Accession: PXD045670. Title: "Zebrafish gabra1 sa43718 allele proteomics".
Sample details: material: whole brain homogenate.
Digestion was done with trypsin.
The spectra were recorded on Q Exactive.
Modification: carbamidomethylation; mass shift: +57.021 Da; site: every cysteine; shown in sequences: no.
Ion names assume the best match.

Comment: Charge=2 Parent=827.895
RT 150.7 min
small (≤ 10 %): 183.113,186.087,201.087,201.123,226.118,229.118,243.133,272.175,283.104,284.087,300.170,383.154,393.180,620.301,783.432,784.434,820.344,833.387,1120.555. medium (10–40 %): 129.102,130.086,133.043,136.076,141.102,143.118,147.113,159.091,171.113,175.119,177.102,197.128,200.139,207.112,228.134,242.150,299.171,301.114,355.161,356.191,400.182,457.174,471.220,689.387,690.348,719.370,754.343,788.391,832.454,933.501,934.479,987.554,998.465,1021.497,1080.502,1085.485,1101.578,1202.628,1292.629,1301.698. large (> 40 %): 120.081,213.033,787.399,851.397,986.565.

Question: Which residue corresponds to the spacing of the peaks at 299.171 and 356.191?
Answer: Measured gap 57.020 versus residue mass 57.021: a match to glycine (G).

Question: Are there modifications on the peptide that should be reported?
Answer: Yes. Modification list: oxidation on M11.

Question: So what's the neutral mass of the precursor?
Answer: Take the m/z, subtract 1.00728, multiply what remains by 2, and you get 1653.775 Da.

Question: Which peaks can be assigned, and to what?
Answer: {"120.081": "F immonium", "129.102": "y1-H2O+", "130.086": "y1-NH3+", "143.118": "a2+", "147.113": "y1+", "171.113": "b2+", "299.171": "b3+", "301.114": "int. QGD", "356.191": "b4+", "400.182": "int. VQGD", "457.174": "int. PPM[+15.9949]D", "471.220": "b5+", "690.348": "y6-CH4SO+", "754.343": "y6+", "787.399": "y7-CH4SO+", "833.387": "y7-H2O+", "851.397": "y7+", "998.465": "y8+", "1021.497": "y9-CH4SO+"}

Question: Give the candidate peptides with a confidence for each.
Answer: AVQGDVSFPPM[+15.9949]DFTK (confidence 99%)

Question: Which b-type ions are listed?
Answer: b2, b3, b4 and b5.

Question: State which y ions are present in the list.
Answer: y1, y6, y7 and y8.

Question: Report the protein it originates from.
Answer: Apolipoprotein B-100 (apoba, A0A8N7T7N7), residues 603 to 617.